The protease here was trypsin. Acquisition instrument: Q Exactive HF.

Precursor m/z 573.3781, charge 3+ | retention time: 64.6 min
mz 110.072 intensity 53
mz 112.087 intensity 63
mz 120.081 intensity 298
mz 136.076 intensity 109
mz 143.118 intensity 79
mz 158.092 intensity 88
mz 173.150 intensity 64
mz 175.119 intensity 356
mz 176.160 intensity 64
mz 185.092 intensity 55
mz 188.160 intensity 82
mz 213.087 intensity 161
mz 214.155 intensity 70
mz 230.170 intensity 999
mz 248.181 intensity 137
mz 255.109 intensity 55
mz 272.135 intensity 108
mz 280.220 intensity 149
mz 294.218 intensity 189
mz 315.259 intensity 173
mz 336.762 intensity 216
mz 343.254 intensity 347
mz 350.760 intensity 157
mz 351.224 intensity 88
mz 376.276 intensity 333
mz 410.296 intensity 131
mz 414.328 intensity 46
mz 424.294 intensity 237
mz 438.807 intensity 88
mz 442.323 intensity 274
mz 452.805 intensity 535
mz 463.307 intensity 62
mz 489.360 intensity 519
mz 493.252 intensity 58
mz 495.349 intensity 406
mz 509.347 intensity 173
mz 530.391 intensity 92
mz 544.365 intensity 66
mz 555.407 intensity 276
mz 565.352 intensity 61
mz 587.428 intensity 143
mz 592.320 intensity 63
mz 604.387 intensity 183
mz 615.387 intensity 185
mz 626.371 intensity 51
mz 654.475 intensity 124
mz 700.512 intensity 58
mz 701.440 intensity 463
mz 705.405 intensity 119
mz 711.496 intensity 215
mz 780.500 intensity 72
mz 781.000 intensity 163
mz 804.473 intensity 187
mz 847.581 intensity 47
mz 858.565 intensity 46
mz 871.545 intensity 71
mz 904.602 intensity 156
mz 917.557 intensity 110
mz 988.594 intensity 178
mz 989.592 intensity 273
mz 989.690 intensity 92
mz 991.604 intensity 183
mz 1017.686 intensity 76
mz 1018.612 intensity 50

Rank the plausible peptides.
(tmt)-K(tmt)IFGLPDLK(tmt)
Posterior probability: 99%

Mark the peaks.
376.276 [y1]; 489.360 [y2]; 604.387 [y3]; 701.440 [y4]; 351.224 [y4²⁺]; 871.545 [y6]; 1018.612 [y7]; 587.428 [b1]; 294.218 [b1²⁺]; 700.512 [b2]; 350.760 [b2²⁺]; 847.581 [b3]; 424.294 [b3²⁺]; 904.602 [b4]; 452.805 [b4²⁺]; 1017.686 [b5]; 509.347 [b5²⁺]; 615.387 [b7²⁺]; 989.690 [a5]; 120.081 [imm. F]; 230.170 [whole tag]
Probable second peptide in the scan: (tmt)-LVLVGFNR (2+), giving 175.119 [y1]; 442.323 [b2]; 493.252 [y4]; 555.407 [b3]; 592.320 [y5]; 654.475 [b4]; 705.405 [y6]; 711.496 [b5]; 804.473 [y7]; 858.565 [b6]